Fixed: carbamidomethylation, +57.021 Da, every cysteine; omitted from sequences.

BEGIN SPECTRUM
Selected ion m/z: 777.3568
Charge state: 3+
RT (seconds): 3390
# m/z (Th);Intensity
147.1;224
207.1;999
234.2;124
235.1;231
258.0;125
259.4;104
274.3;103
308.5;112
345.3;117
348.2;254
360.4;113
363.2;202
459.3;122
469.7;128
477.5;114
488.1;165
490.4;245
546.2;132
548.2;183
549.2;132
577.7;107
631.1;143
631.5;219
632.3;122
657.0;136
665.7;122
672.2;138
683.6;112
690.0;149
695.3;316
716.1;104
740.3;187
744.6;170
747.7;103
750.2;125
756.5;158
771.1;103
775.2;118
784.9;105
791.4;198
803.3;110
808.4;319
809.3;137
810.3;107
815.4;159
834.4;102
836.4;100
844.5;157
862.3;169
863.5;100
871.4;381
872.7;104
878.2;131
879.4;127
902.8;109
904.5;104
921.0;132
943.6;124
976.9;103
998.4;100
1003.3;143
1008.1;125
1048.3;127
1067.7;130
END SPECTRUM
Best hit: SFQYHSKEQQCVIM(+15.99)AENSK
Confidence: very high
Calculated mass: 2329.0467 Da; Mass error: +0.8 ppm; Share of listed intensity explained: 31%; Bond coverage: 10 of 18; Taxon: Mus musculus; Measured neutral mass: 2329.049 Da; Residues the ladder does not order: S1-F2, S6-V12, A15-E16
Marked peaks:
m/z 147.1: y1
m/z 207.1: a2
m/z 234.2: y2
m/z 235.1: b2
m/z 348.2: y3
m/z 363.2: b3
m/z 548.2: y5
m/z 695.3: y6
m/z 808.4: y7
m/z 809.3: y7 13C
m/z 834.4: y14 2+
m/z 902.8: y15 2+

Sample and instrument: Species sampled: Mus musculus. Digestion protease: trypsin. Fragment masses are of low resolution, good to about 0.5 m/z.